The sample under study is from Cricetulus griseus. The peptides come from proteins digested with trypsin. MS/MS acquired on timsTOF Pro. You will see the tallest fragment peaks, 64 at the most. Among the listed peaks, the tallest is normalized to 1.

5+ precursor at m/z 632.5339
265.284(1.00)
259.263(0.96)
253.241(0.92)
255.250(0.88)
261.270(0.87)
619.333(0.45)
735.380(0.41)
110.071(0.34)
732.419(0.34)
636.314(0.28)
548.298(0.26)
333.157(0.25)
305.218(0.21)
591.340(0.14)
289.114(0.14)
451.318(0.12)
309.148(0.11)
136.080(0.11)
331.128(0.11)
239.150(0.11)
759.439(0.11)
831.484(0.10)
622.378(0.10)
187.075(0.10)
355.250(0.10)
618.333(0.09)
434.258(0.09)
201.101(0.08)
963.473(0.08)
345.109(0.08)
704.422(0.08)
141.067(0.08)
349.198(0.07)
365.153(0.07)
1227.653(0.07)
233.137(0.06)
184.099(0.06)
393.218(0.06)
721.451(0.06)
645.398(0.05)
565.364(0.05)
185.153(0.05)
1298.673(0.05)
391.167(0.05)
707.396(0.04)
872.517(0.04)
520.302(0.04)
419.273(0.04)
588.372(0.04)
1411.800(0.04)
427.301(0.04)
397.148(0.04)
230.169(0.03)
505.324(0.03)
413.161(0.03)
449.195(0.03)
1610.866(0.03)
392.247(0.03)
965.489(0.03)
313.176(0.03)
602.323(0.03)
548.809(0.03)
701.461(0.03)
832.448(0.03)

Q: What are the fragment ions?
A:
mz,ion
451.318,y1
588.372,y2
645.398,y3
759.439,y4
872.517,y5
548.809,y7++
1227.653,y8
1298.673,y9
1610.866,y12
434.258,b1
548.298,b2
619.333,b3
732.419,b4
831.484,b5
520.302,a2
591.340,a3
704.422,a4
110.071,imm. H

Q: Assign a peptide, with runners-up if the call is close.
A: [+304.2071]-ENALVQMADGSQAQLAMSHLNGHK[+304.2071] - confident, 99%